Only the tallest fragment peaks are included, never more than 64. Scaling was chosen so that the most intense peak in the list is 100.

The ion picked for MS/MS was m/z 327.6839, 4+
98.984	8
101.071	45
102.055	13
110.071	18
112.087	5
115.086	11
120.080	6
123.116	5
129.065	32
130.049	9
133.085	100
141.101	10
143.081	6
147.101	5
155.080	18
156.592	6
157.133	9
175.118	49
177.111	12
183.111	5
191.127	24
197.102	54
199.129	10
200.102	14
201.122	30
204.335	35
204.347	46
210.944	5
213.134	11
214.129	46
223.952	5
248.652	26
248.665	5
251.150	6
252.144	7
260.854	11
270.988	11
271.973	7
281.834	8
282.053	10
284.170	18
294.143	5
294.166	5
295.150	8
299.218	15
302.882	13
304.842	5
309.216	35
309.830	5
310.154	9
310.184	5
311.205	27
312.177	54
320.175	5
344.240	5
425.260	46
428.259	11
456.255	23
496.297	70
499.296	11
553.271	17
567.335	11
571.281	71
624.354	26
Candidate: GRLEDLGAALHR
How sure: 99%
Modified residues: none
Chemical formula: C55H94N20O17
Calculated monoisotopic mass: 1306.7106 Da
Error: -3.1 ppm
Backbone bonds with an ion: 9 of 11
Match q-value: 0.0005
Order not shown by the fragments: G1-R2, L3-E4
Identified fragments:
| m/z | ion |
|---|---|
| 101.07 | internal-GA-CO |
| 102.06 | Imm-E |
| 110.07 | Imm-H |
| 112.09 | Imm-R-NH3 |
| 115.09 | internal-AA-CO |
| 129.07 | internal-GA |
| 143.08 | internal-AA |
| 156.59 | y2++ |
| 175.12 | y1 |
| 197.10 | b2-NH3 |
| 200.10 | internal-GAA |
| 213.13 | y3++ |
| 214.13 | b2 |
| 248.65 | y4++ |
| 251.15 | internal-LH |
| 284.17 | y5++ |
| 294.17 | y2-H2O |
| 295.15 | y2-NH3 |
| 299.22 | a3 |
| 310.18 | b3-NH3 |
| 312.18 | y2 |
| 425.26 | y3 |
| 428.26 | a4 |
| 456.26 | b4 |
| 496.30 | y4 |
| 553.27 | b5-H2O |
| 567.34 | y5 |
| 571.28 | b5 |
| 624.35 | y6 |

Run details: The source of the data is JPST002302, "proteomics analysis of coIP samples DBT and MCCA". Sample: Mus musculus. Experimental condition: genotype: wild type; treatment: anti-DBT antibody pull-down. Digestion of the proteins employed trypsin. Instrument and fragmentation method: Q Exactive, HCD.